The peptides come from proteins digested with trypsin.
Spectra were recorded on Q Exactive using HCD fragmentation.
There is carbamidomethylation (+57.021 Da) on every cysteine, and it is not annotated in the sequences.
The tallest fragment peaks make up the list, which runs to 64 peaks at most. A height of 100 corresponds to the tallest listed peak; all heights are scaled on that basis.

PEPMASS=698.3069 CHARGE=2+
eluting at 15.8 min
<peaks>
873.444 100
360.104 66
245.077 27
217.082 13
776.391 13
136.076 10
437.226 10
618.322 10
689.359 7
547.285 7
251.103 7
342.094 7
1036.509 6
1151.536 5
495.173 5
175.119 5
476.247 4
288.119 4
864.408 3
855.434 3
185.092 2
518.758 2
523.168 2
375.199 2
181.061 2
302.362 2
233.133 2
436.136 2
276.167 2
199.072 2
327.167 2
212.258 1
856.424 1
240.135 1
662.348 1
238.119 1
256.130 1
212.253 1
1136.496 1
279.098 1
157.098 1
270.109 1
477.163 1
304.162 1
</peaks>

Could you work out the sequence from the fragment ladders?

The neutral mass of the precursor (m/z 698.3069, 2+) is 1394.599 Da.

From the C-terminus, the y series, with water plus one proton (19.018) as its origin:
y1 175.119: +156.101 = R
y2 304.162: +129.043 = E
y3 375.199: +71.037 = A
y4 476.247: +101.048 = T
y5 547.285: +71.038 = A
y6 618.322: +71.037 = A
y7 689.359: +71.037 = A
y8 776.391: +87.032 = S
y9 873.444: +97.053 = P
y10 1036.509: +163.065 = Y
y11 1151.536: +115.027 = D
Delta mass, final y ion to intact peptide (MH+): 244.07 = a gap, perhaps D + E, or M(+15.99) + P

Series: b; read from: N-terminus; start: a proton (1.007):
b2 245.077: +244.070 = a gap, perhaps D + E, or M(+15.99) + P
b3 360.104: +115.027 = D
b4 523.168: +163.064 = Y

These singly charged ions give only part of the sequence: (244.070 Da)DYPSAAATAER.

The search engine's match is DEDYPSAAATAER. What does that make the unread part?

Gap 244.070 -> DE (244.070)
Peptide mass: 1394.595 Da (calculated).

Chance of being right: 99%
Peaks accounted for:
mz,ion
136.076,immonium Y
157.098,int. PS-CO
175.119,y1
185.092,int. PS
217.082,a2
238.119,int. PSA-H2O
245.077,b2
251.103,int. DY-CO
256.130,int. PSA
279.098,int. DY
304.162,y2
327.167,int. PSAA
342.094,b3-H2O
360.104,b3
375.199,y3
437.226,y9 2+
476.247,y4
495.173,a4
518.758,y10 2+
523.168,b4
547.285,y5
618.322,y6
689.359,y7
776.391,y8
855.434,y9-H2O
856.424,y9-NH3
873.444,y9
1036.509,y10
1151.536,y11